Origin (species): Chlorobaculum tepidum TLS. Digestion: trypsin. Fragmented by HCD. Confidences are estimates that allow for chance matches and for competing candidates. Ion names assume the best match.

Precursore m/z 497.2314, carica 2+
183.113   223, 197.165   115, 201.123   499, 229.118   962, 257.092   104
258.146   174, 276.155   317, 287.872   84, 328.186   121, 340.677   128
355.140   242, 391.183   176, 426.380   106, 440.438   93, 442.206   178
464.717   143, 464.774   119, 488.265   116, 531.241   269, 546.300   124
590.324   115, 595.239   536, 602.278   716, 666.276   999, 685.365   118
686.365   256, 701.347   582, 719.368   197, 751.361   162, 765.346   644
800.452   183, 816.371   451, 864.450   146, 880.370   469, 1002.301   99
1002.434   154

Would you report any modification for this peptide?
Yes. Present: oxidation on M6.

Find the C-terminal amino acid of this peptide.
Lysine (K)

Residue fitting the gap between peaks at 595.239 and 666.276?
The match is alanine (A): gap 71.037, residue mass 71.037.

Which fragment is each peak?
276.155 y2 | 391.183 y3 | 595.239 y5 | 666.276 y6 | 765.346 y7 | 880.370 y8 | 229.118 b2 | 328.186 b3 | 258.146 y2-H2O | 531.241 y5-CH4SO | 602.278 y6-CH4SO | 701.347 y7-CH4SO | 816.371 y8-CH4SO | 201.123 a2

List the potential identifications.
LDVAGM(ox)DEK
Confidence: almost certain, 99%

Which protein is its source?
Tryptophan synthase alpha chain (trpA, Q8KEZ7), residues 190 to 198.

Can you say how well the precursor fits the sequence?
That is an error of -0.2 ppm, since the calculated m/z is 497.2315.